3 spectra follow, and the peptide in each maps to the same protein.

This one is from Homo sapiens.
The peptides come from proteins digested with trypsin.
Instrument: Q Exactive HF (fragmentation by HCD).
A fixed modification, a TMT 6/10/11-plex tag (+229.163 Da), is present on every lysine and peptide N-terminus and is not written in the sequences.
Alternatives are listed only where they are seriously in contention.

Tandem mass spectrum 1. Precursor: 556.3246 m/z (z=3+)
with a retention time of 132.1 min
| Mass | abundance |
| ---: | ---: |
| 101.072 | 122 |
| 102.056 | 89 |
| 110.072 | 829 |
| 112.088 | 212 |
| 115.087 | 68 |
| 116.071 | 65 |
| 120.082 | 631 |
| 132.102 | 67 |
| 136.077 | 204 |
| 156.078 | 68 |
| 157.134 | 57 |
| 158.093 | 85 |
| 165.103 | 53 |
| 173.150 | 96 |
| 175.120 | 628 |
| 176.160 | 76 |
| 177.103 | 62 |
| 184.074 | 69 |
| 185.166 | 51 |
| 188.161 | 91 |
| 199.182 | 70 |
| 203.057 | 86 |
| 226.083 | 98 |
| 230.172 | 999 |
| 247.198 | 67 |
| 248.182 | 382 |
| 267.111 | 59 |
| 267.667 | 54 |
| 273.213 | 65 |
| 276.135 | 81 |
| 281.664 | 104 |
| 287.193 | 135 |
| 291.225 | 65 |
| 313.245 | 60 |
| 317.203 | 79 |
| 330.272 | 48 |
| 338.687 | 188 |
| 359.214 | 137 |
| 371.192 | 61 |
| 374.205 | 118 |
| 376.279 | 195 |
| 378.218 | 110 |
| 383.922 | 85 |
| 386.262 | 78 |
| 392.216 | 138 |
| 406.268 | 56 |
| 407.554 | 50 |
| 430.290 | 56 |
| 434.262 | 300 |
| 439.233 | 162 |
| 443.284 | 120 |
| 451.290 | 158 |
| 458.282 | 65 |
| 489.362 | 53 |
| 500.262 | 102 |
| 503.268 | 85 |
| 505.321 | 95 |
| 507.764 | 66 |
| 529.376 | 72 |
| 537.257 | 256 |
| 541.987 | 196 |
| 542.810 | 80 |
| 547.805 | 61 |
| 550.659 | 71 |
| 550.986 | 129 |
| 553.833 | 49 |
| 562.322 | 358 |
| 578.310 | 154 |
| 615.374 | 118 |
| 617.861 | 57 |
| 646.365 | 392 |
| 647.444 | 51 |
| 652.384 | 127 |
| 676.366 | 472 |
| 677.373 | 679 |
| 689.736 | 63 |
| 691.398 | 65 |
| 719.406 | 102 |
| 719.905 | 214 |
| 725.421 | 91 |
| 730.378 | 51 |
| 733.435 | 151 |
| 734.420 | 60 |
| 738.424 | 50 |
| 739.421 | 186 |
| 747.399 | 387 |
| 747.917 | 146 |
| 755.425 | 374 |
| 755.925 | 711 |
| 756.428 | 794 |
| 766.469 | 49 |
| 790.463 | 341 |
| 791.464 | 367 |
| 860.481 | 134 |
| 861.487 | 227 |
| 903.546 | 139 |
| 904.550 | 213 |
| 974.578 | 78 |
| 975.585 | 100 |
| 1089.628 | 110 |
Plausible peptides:
* GFQNALIVRYTR, firm, 99%
Peak annotations: whole tag at 230.172; y5-NH3+ at 677.373; immonium F at 120.082; y1+ at 175.120; b4+ at 676.366; b5+ at 747.399; b3+ at 562.322; y6-NH3+ at 790.463; b2+ at 434.262; immonium R-NH3 at 112.088; immonium Y at 136.077; y3+ at 439.233; y4-NH3+ at 578.310; y7-NH3+ at 903.546; b1+ at 287.193; b6+ at 860.481; immonium Q at 101.072; a5+ at 719.406; y1-NH3+ at 158.093; y8-NH3+ at 974.578; a2+ at 406.268; b5-NH3+ at 730.378; b11-NH3++ at 738.424

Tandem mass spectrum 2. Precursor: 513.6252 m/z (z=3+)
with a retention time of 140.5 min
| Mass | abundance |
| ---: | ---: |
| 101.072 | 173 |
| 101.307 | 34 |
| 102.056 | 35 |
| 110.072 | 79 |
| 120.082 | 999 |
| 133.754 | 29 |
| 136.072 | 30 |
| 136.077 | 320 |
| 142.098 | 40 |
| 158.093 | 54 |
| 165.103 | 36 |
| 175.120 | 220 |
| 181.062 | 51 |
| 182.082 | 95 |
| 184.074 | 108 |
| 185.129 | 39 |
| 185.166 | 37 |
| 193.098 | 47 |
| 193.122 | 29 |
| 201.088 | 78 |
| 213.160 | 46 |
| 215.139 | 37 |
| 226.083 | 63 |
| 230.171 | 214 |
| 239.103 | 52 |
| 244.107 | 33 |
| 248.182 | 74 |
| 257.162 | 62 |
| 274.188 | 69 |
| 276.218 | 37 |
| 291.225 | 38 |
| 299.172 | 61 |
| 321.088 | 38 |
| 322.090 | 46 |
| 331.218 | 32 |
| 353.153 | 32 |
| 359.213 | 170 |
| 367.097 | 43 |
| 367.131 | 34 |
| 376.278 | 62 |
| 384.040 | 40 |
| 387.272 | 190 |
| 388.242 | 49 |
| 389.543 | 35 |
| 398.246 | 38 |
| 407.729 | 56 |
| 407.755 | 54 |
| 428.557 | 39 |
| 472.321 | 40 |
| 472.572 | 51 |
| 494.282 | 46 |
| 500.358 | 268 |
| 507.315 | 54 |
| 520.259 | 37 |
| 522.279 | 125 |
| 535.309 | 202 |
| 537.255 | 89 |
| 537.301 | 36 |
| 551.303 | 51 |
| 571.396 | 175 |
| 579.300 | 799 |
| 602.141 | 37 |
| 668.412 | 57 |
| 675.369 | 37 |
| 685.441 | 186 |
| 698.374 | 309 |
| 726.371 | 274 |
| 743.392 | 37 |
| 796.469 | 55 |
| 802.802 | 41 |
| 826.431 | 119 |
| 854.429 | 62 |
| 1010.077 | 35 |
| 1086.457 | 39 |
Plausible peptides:
* EYGFQNALIVR, firm, 99%
Peak annotations: immonium F at 120.082; b3+ at 579.300; immonium Y at 136.077; a4+ at 698.374; b4+ at 726.371; y4+ at 500.358; y1+ at 175.120; whole tag at 230.171; y3+ at 387.272; y6+ at 685.441; y5+ at 571.396; immonium Q at 101.072; b1+ at 359.213; b2+ at 522.279; a5+ at 826.431; y2+ at 274.188; y2-NH3+ at 257.162; b5+ at 854.429; int(NAL) at 299.172; y6-NH3+ at 668.412; y7-NH3+ at 796.469; y1-NH3+ at 158.093; a3+ at 551.303; int(IV) at 213.160; a2+ at 494.282; int(AL) at 185.129; int(IV-CO) at 185.166; immonium E at 102.056; a1+ at 331.218

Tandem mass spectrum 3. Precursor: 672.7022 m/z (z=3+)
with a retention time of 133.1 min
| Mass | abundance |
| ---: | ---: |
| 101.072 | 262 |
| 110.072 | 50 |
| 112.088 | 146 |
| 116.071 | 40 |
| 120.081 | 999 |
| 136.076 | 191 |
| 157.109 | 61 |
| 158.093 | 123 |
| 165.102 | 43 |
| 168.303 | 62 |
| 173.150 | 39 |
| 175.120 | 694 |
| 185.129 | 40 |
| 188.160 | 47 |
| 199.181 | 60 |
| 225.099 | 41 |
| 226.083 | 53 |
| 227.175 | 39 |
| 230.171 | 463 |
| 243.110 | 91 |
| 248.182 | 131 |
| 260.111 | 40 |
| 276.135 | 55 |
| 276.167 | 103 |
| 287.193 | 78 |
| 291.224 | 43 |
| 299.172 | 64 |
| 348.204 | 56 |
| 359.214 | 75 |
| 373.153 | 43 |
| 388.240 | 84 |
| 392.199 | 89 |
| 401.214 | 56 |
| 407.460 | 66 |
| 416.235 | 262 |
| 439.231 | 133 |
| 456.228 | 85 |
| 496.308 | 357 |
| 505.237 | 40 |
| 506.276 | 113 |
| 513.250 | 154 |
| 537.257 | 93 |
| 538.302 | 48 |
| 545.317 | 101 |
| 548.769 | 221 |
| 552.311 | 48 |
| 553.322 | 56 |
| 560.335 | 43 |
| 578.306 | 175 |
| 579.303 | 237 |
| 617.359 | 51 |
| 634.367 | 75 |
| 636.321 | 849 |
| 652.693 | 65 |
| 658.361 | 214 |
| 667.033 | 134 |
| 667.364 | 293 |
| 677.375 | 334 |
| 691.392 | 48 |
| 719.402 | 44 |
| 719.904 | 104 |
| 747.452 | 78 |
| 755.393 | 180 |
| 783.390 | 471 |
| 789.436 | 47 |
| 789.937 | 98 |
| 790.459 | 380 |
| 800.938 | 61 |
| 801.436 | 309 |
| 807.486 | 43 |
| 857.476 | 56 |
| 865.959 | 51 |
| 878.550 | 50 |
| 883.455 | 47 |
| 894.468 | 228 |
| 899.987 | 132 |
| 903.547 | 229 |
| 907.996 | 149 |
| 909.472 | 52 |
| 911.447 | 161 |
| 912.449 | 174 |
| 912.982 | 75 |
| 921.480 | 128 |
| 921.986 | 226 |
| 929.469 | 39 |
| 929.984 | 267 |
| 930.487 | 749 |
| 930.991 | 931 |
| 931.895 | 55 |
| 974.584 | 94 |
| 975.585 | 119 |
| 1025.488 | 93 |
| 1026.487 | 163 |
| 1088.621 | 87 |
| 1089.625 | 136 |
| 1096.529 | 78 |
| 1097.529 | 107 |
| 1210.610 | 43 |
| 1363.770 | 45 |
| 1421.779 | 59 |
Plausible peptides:
* GEYGFQNALIVRYTR, firm, 99%
Peak annotations: immonium F at 120.081; b4+ at 636.321; y1+ at 175.120; b5+ at 783.390; whole tag at 230.171; y6-NH3+ at 790.459; y8++ at 496.308; y5-NH3+ at 677.375; precursor-NH3+++ 13C at 667.364; immonium Q at 101.072; b2+ at 416.235; b3+ at 579.303; y7-NH3+ at 903.547; immonium Y at 136.076; a5+ at 755.393; y4-NH3+ at 578.306; b6+ 13C at 912.449; b6+ at 911.447; immonium R-NH3 at 112.088; precursor-NH3+++ at 667.033; y3+ at 439.231; y1-NH3+ at 158.093; y2+ at 276.167; y8-NH3+ at 974.584; b7+ at 1025.488; int(QN) at 243.110; y9-NH3+ at 1088.621; a2+ at 388.240; b1+ at 287.193; b8+ at 1096.529; b14-NH3++ at 912.982; int(NAL) at 299.172; y13++ at 800.938; y1-H2O+ at 157.109; int(LI-CO) at 199.181; b11+ at 1421.779; int(FQ) at 276.135; y10++ at 617.359; b12++ at 789.436; a6+ at 883.455; y12++ at 719.402; y6+ at 807.486; int(AL) at 185.129; int(LI) at 227.175

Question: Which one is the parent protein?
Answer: Albumin (ALB, P02769, Bos taurus).

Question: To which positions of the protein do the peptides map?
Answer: GEYGFQNALIVRYTR (422-436), EYGFQNALIVR (423-433), GFQNALIVRYTR (425-436).

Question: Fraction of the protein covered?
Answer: Out of 607 residues, 15; that is 2%.